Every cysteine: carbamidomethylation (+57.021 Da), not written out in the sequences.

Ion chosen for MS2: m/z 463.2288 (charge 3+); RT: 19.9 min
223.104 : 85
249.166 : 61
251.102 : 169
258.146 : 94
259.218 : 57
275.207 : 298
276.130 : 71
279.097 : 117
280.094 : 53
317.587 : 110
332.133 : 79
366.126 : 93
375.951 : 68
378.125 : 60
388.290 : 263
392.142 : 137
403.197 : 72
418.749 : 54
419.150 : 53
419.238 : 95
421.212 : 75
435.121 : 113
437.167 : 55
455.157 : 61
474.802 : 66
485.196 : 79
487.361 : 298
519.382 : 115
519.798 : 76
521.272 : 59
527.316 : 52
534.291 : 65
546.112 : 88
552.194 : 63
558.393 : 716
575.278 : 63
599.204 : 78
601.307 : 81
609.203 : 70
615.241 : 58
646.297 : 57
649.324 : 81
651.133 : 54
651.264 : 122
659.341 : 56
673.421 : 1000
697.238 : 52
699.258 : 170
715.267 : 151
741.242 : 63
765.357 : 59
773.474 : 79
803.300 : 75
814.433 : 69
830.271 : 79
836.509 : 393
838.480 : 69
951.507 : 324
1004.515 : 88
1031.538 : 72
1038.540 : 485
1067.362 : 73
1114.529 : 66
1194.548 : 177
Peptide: ADYSDYN[Deamidated]AVIKK
Match confidence: confident
Mods: deamidation on N7
Calculated monoisotopic mass: 1386.6667 Da
Error: -1.5 ppm
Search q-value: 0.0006
Protein: Uncharacterized protein (BKM63_12615, A0A1J7BRP7)
Position in protein: 149-160
Observed mass: 1386.665 Da
Ions assigned: y2 275.207, y3 388.290, y4 487.361, y5 558.393, y6 673.421, y7^2+ 418.749, y8 951.507, y9 1038.540, y10^2+ 601.307, b4 437.167, b5 552.194, b6 715.267, b7 830.271, b4-H2O 419.150, b6-H2O 697.238, int YS 251.102, int DY 279.097, int DYS 366.126

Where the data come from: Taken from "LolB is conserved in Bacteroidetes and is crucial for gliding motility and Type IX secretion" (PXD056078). The sample was sourced from Flavobacterium johnsoniae. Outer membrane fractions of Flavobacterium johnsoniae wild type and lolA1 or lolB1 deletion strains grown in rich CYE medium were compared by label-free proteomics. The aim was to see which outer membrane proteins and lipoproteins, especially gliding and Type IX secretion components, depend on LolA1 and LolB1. The proteins had been digested by trypsin. The spectra were recorded on timsTOF Pro.